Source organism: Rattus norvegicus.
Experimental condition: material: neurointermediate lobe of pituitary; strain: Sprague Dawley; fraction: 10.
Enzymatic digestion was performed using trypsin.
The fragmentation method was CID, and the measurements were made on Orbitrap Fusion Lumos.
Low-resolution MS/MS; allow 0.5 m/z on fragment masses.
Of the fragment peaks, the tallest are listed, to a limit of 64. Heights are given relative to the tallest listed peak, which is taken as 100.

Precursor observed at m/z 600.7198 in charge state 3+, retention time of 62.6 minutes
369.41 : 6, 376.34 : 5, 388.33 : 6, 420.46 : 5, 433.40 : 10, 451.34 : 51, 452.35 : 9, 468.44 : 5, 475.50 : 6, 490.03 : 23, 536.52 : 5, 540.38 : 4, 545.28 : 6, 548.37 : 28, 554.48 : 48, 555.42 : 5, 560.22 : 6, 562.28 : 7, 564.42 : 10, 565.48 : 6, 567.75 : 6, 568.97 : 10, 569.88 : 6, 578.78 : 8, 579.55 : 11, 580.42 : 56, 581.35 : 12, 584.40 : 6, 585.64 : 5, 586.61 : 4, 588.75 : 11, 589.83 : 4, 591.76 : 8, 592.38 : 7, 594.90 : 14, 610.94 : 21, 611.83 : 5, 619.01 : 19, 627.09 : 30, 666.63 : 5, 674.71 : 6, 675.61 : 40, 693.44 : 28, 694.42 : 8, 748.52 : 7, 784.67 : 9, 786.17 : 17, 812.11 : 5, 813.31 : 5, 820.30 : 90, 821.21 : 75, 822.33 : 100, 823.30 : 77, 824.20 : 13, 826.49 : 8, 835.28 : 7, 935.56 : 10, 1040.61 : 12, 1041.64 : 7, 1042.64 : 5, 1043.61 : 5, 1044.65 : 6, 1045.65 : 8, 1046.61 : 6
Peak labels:
b2²⁺ or y1-H2O: 433.40
y1: 451.34
y1 isotope: 452.35
y5²⁺: 468.44
b3²⁺: 490.03
b4²⁺: 554.48
y2: 580.42
y2 isotope: 581.35
parent-H2O³⁺: 594.90
b5²⁺: 610.94
b6²⁺: 675.61
y3: 693.44
y3 isotope: 694.42
y5: 935.56
y6-H2O: 1045.65
Putative peptide: [+304.2071]-K[+304.2071]QLELEK[+304.2071], probability 0.98
PTMs: a TMTpro tag on the N-terminus, a TMTpro tag on K1 and a TMTpro tag on K7 | Theoretical neutral mass: 1799.1338 Da | Precursor error: +2.1 ppm | Share of listed intensity explained: 33%